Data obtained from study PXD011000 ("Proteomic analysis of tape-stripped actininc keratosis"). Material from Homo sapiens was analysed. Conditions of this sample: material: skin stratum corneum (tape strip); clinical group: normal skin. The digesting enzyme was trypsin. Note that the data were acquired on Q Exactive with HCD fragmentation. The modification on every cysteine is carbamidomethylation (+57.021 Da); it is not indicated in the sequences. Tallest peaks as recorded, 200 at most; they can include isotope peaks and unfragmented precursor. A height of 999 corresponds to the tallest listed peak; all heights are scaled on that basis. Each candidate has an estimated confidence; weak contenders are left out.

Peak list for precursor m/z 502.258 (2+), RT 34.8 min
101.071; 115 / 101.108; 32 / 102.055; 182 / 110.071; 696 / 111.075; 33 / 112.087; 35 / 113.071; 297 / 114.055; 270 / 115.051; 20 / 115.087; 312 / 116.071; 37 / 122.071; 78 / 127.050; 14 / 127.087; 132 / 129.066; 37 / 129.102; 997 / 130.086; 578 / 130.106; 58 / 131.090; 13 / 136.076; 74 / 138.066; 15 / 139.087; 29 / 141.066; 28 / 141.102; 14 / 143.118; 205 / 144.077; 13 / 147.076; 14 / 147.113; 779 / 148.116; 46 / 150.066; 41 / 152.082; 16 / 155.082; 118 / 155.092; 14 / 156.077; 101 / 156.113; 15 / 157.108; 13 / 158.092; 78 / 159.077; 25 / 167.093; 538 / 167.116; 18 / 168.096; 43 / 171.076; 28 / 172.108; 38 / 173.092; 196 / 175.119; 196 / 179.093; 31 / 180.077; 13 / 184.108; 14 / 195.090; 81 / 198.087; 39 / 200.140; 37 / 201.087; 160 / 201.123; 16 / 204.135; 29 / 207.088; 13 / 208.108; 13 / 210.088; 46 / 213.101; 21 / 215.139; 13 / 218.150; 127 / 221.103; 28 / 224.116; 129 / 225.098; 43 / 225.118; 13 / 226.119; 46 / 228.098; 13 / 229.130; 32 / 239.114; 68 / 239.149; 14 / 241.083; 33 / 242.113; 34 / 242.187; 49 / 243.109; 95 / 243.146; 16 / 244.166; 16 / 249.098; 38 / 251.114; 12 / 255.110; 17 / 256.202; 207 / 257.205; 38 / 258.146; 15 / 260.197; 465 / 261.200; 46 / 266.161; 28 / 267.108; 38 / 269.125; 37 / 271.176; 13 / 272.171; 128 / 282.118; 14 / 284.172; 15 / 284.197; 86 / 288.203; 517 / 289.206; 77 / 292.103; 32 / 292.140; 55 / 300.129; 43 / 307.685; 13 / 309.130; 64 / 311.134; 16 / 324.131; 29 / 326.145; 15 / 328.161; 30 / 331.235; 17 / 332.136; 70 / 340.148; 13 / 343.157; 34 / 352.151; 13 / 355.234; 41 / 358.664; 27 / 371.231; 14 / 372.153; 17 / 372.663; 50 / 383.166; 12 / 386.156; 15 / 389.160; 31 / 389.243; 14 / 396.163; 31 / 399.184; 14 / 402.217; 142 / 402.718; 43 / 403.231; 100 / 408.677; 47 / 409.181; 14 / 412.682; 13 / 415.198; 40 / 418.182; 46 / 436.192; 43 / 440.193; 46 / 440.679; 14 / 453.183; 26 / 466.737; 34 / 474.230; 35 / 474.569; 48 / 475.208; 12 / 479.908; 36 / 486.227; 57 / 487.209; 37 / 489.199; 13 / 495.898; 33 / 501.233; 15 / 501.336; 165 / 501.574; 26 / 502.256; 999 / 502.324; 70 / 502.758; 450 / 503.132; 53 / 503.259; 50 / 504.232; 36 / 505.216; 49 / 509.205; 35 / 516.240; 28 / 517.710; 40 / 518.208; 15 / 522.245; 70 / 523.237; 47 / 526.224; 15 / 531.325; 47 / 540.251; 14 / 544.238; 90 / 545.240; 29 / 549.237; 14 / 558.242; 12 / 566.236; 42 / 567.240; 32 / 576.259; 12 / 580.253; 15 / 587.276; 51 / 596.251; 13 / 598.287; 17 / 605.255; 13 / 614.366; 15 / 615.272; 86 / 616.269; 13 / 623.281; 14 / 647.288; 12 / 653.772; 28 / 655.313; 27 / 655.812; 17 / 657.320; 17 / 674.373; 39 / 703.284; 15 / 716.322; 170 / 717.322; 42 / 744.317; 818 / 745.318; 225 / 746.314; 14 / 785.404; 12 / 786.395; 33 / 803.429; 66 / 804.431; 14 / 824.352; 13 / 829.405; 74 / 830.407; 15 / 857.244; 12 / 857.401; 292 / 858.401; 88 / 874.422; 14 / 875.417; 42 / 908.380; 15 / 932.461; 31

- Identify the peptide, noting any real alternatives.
  AEEREQ[+0.9840]IK (0.99)

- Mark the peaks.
  m/z 502.256: precursor(2+)
m/z 129.102: y1-H2O
m/z 744.317: b6
m/z 147.113: y1
m/z 130.086: y1-NH3
m/z 260.197: y2
m/z 502.758: precursor(2+)+i
m/z 857.401: b7
m/z 745.318: b6+i
m/z 173.092: a2
m/z 102.055: imm(E)
m/z 716.322: a6
m/z 201.087: b2
m/z 402.217: y6(2+)
m/z 544.238: internal EERE
m/z 858.401: b7+i
m/z 615.272: b5
m/z 829.405: a7
m/z 803.429: y6
m/z 130.106: y1-H2O+i
m/z 486.227: b4
m/z 587.276: a5
m/z 503.259: precursor(2+)+2i
m/z 372.663: b6(2+)
m/z 242.187: y2-H2O
m/z 261.200: y2+i
m/z 148.116: y1+i
m/z 402.718: y6(2+)+i
m/z 717.322: a6+i
m/z 674.373: y5
m/z 112.087: imm(R-NH3)
m/z 466.737: y7(2+)
m/z 786.395: y6-NH3
m/z 101.108: imm(K)
m/z 932.461: y7
m/z 545.240: internal EERE+i
m/z 830.407: a7+i
m/z 371.231: y3-H2O
m/z 804.431: y6+i
m/z 389.243: y3
m/z 131.090: y1-NH3+i
m/z 785.404: y6-H2O

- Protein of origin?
  Keratin, type II cytoskeletal 75 (KRT75, O95678), residues 147 to 154 (other genes whose proteins hold it: 3).

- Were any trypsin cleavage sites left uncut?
  missed=1; after R4.

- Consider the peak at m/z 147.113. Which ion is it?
  The ion at m/z 147.113 is y1, corresponding to the last residue (K), charge 1+.

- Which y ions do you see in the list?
  y1, y2, y3, y5, y6 and y7.